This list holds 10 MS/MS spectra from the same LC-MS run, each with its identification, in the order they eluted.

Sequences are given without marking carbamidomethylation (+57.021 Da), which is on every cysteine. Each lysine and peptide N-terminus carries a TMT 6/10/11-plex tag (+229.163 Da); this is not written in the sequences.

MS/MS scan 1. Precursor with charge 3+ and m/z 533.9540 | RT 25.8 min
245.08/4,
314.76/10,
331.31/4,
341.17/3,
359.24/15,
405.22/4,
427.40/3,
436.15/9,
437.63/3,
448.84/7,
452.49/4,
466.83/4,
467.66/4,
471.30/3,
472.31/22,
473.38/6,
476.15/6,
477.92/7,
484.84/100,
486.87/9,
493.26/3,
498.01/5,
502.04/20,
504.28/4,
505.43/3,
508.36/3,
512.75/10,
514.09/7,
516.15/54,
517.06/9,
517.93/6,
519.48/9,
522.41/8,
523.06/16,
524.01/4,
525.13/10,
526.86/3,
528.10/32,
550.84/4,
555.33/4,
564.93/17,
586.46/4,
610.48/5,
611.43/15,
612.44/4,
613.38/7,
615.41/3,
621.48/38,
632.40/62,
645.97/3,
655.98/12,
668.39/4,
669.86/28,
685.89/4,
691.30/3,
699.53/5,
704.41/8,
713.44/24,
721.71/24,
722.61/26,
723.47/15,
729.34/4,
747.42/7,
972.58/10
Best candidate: EIRPQDCPISR - 0.99
PTMs: only the fixed ones
Molecular formula: C64[13C]4H115N20[15N]O21S
Calculated mass: 1598.8402 Da
Fragment ions: 484.84 b6++, 632.40 y5, 621.48 y10++, 528.10 prec-H2O+++, 669.86 b9++, 713.44 b10++, 472.31 y4 or b2, 564.93 y9++ or b7++, 611.43 b3-NH3, 359.24 b1, 314.76 b3++, 972.58 y8, 486.87 y8++, 747.42 y6, 610.48 b3-H2O, 331.31 a1, 612.44 b3-NH3 M+1, 729.34 y6-H2O, 427.40 b5++

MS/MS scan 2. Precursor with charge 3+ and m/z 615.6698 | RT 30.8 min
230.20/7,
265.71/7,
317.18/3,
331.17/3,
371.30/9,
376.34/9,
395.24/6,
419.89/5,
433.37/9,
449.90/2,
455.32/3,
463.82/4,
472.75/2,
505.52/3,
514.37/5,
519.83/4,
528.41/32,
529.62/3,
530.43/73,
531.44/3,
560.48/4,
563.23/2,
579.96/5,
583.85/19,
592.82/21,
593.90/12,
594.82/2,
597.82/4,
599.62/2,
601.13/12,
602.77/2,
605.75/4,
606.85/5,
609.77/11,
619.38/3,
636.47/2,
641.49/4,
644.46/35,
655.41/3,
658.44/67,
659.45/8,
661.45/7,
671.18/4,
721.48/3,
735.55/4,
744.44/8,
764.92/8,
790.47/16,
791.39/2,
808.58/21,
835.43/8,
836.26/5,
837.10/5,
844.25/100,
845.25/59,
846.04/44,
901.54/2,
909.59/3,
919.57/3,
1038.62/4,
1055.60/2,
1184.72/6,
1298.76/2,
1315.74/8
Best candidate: SSTRPPAEMEPGK - 0.99
PTMs: only the fixed ones
Molecular formula: C73[13C]8H135N19[15N]2O25S
Calculated mass: 1843.9868 Da
Fragment ions: 530.43 y3, 658.44 b10++, 644.46 b4-NH3, 528.41 b8++, 592.82 y9++, 583.85 y9-H2O++, 790.47 y5, 609.77 prec-H2O+++, 376.34 y1, 433.37 y2, 1315.74 b10, 659.45 y4, 764.92 y12++, 265.71 y3++, 661.45 b4, 1184.72 y9, 641.49 y4-H2O, 1038.62 b8-NH3, 463.82 b7++, 735.55 b12++, 919.57 y6, 721.48 y11++, 317.18 b1, 909.59 b7-NH3, 531.44 y3 M+1, 901.54 y6-H2O, 1055.60 b8, 791.39 y5 M+1, 1298.76 b10-NH3

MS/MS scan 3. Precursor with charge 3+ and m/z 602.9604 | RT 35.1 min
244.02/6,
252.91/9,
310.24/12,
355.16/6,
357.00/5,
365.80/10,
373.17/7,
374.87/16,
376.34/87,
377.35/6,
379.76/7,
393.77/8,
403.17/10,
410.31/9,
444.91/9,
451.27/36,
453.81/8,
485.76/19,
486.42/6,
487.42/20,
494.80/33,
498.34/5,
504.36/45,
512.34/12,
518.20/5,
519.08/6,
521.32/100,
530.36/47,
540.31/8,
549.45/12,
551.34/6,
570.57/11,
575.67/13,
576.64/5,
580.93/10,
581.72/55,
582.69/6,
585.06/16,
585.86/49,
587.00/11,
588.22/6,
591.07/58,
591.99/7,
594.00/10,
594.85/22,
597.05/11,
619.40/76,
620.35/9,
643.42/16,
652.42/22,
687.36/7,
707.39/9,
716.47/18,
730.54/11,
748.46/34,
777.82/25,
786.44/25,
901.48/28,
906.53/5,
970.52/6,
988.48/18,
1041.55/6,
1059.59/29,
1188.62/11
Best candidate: YM[Oxidation]M[Oxidation]VDSAEDQK - 0.99
PTMs: oxidation on M2 and oxidation on M3
Molecular formula: C70[13C]8H125N15[15N]2O27S2
Calculated mass: 1805.8581 Da
Fragment ions: 521.32 b7-H2O++, 376.34 y1, 619.40 y3, 585.86 b8-H2O++, 530.36 b7++, 504.36 y2, 451.27 b5++, 748.46 y4, 494.80 b6++, 1059.59 b7, 901.48 b5, 786.44 b4, 594.85 b8++, 652.42 b9++, 487.42 y2-NH3, 485.76 b6-H2O++, 988.48 b6, 716.47 b10++, 374.87 y4++, 643.42 b9-H2O++, 512.34 a2, 310.24 y3++, 1188.62 b8, 597.05 prec-H2O+++, 730.54 y4-H2O, 620.35 y3 M+1, 252.91 y2++, 410.31 y5++, 444.91 y6-H2O++, 707.39 b10-H2O++, 453.81 y6++, 393.77 b4++, 540.31 b2, 687.36 b3, 970.52 b6-H2O, 377.35 y1 M+1, 1041.55 b7-H2O, 906.53 y6

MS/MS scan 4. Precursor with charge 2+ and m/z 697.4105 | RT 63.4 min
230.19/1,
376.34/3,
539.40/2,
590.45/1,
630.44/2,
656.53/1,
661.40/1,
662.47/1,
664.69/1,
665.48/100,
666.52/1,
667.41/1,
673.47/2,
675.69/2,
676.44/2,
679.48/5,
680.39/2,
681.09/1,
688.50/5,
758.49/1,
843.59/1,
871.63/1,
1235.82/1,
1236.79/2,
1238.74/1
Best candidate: GTLEQIM[Oxidation]K - 0.90
PTMs: oxidation on M7
Molecular formula: C55[13C]8H110N12[15N]2O18S
Calculated mass: 1392.8052 Da
Fragment ions: 688.50 prec-H2O++, 376.34 y1, 630.44 b4, 758.49 b5, 871.63 b6

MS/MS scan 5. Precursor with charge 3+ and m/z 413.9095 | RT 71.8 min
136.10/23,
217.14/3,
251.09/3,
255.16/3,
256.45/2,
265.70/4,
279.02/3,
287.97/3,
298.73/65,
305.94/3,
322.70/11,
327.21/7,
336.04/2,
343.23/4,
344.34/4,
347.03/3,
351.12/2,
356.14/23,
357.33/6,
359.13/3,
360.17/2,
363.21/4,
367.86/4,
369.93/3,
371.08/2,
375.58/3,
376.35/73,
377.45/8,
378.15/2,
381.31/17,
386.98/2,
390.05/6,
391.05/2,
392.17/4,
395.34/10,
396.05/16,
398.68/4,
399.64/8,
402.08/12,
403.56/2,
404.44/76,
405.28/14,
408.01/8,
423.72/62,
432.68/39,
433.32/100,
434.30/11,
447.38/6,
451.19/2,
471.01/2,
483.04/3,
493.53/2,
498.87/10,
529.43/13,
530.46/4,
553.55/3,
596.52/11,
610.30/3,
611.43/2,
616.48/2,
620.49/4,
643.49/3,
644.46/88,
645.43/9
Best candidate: M[Oxidation]GYIPGK - 0.99
PTMs: oxidation on M1
Molecular formula: C51[13C]8H96N10[15N]2O14S
Calculated mass: 1238.7099 Da
Fragment ions: 433.32 y2, 376.35 y1, 432.68 y6++ or b6++, 356.14 b4++, 136.10 immonium Y, 322.70 y4++, 395.34 b5-H2O++ or y5-NH3++, 408.01 prec-H2O+++, 643.49 y4

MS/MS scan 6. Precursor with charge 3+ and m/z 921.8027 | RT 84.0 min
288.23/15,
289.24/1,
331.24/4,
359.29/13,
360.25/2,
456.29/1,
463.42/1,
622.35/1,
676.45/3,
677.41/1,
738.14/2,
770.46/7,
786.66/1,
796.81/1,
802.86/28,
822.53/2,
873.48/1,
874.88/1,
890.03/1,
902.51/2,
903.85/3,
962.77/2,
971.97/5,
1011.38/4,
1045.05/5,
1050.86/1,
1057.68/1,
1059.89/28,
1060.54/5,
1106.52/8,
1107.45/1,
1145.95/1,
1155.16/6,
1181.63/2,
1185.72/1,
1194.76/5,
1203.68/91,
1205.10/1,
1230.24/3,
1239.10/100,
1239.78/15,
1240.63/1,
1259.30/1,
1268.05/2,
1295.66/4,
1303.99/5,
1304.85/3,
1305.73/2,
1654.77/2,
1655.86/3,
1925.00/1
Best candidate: EPPPTAPSSGWGPAGSRPESSVDLR - 0.90
PTMs: only the fixed ones
Molecular formula: C117[13C]4H188N33[15N]O40
Calculated mass: 2762.3827 Da
Fragment ions: 802.86 y24+++, 288.23 y2, 359.29 b1, 1106.52 y22++, 770.46 y23+++, 331.24 a1, 676.45 y6, 822.53 b6, 360.25 b1 M+1, 677.41 y6 M+1, 456.29 b2

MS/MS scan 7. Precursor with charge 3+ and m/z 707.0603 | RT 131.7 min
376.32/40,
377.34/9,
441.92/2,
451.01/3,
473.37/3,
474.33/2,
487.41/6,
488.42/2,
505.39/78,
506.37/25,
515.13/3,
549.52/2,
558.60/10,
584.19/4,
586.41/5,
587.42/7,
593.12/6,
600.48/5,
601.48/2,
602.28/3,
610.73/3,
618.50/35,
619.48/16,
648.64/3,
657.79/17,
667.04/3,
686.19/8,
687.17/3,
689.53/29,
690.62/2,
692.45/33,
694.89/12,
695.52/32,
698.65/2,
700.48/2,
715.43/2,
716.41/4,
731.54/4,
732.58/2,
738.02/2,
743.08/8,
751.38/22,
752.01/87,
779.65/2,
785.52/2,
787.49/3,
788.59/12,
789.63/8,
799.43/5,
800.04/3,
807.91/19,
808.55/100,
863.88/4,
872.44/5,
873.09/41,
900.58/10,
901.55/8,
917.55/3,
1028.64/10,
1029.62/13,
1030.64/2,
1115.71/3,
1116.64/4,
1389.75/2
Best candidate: NEINSLQSSEGLLEK - 0.99
PTMs: only the fixed ones
Molecular formula: C85[13C]8H157N21[15N]2O32
Calculated mass: 2118.1574 Da
Fragment ions: 505.39 y2, 376.32 y1, 618.50 y3, 506.37 y2 M+1, 751.38 b12++, 807.91 b13++, 619.48 y3 M+1, 694.89 b11++, 788.59 y5, 1028.64 b7, 558.60 b8++, 900.58 b6, 377.34 y1 M+1, 686.19 b11-H2O++, 487.41 y2-H2O, 586.41 b3, 600.48 y3-H2O, 731.54 y4, 1115.71 b8, 917.55 y6, 473.37 b2, 787.49 b5, 700.48 b4, 549.52 b8-H2O++, 732.58 y4 M+1

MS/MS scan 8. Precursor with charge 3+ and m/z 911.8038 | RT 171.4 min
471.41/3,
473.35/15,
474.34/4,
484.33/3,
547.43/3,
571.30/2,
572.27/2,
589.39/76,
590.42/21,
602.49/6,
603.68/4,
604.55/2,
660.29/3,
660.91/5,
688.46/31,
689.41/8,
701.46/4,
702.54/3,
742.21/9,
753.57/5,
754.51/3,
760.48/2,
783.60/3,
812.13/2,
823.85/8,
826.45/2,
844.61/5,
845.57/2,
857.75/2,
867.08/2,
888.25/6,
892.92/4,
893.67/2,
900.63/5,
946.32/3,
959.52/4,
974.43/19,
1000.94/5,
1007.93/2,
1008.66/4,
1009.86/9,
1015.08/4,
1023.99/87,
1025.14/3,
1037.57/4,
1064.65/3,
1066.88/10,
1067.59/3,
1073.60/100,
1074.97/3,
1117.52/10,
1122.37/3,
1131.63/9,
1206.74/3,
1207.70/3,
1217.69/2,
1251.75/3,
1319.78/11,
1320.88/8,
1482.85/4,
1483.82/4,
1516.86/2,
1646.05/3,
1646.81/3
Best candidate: QLGPQPQDIIYYEDGVVPTTDR - 0.90
PTMs: only the fixed ones
Molecular formula: C119[13C]4H190N29[15N]O40
Calculated mass: 2732.3860 Da
Fragment ions: 1023.99 b16++, 589.39 y5, 688.46 y6, 590.42 y5 M+1, 974.43 b15++, 1319.78 b10, 742.21 b11++, 1131.63 y20++, 823.85 b12++, 689.41 y6 M+1, 1320.88 b10 M+1, 844.61 y8, 753.57 b5, 1483.82 b11 M+1, 1482.85 b11, 959.52 y9, 1206.74 b9, 471.41 b2, 1251.75 y11, 754.51 b5 M+1, 1207.70 b9 M+1, 1646.05 b12, 571.30 y5-H2O, 845.57 y8 M+1, 826.45 y8-H2O

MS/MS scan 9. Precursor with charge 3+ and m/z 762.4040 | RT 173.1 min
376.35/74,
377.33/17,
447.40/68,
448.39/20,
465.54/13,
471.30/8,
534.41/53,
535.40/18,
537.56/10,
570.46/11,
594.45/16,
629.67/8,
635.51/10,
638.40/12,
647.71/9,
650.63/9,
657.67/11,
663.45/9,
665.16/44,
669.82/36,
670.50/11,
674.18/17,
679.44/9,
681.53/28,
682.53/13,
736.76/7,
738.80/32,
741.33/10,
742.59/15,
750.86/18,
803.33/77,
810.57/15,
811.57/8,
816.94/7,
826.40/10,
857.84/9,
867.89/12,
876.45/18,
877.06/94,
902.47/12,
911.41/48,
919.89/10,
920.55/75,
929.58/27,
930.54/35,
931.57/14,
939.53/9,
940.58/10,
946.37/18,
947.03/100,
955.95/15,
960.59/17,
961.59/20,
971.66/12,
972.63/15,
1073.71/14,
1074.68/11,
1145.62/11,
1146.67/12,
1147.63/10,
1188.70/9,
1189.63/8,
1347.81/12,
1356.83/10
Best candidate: QISSSDILDSAEEFSAK - 0.99
PTMs: only the fixed ones
Molecular formula: C93[13C]8H163N21[15N]2O36
Calculated mass: 2284.1840 Da
Fragment ions: 803.33 b13++, 376.35 y1, 447.40 y2, 534.41 y3, 665.16 b11-H2O++, 738.80 b12++, 681.53 y4, 448.39 y2 M+1, 535.40 y3 M+1, 876.45 b14++, 960.59 b7, 377.33 y1 M+1, 674.18 b11++, 810.57 y5, 1073.71 b8, 682.53 y4 M+1, 638.40 b10++, 1074.68 b8 M+1, 537.56 b8++, 663.45 y10++ or y4-H2O, 939.53 y6, 1188.70 b9, 471.30 b2, 629.67 b10-H2O++, 811.57 y5 M+1

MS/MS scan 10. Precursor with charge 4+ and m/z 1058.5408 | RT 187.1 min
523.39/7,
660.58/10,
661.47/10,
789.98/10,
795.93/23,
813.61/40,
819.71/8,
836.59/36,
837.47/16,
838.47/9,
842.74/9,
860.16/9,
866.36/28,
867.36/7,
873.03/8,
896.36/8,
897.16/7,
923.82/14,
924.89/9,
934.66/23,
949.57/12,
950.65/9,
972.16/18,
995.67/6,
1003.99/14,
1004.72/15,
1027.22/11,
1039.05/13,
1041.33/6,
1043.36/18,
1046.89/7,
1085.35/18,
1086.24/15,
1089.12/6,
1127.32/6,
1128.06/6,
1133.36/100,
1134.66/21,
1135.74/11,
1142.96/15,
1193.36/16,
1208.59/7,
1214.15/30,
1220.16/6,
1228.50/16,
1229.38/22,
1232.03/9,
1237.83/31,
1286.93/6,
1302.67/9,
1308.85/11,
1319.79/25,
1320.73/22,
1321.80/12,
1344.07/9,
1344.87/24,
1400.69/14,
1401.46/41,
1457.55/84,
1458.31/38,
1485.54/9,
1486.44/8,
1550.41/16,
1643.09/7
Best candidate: VVPENLGLQEGTHELCYNTACALIGQGQLNQAM[Oxidation]K - 0.90
PTMs: oxidation on M33
Molecular formula: C175[13C]8H298N48[15N]2O58S3
Calculated mass: 4230.1277 Da
Fragment ions: 1133.36 b18-H2O++, 836.59 y5, 1319.79 y10, 1320.73 y10 M+1, 1134.66 y8, 1085.35 b17++, 837.47 y5 M+1, 1228.50 b20++, 923.82 b15++, 1003.99 b16++, 949.57 y6, 1135.74 y8 M+1, 1308.85 b10, 660.58 y10++, 950.65 y6 M+1, 1344.07 b22++, 1302.67 y10-NH3, 1485.54 b25++, 523.39 y2

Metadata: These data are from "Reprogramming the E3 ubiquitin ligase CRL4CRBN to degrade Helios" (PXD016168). Sample from Homo sapiens. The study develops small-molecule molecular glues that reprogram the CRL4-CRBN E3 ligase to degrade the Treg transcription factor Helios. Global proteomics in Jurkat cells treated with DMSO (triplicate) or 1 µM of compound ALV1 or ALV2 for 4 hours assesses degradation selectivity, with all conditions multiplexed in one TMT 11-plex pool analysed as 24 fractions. Conditions of this sample: run type: fraction series; strain: Jurkat; material: cells; health: T-cell acute lymphoblastic leukemia cell line; time: 4 hours; tmt channels: vehicle (DMSO) x3, ALV1 1 µM, ALV2 1 µM; fraction: 19. Digestion of the proteins employed trypsin. Precursors were fragmented using CID; instrument: Orbitrap Fusion Lumos. Fragment m/z values are accurate only to about 0.5.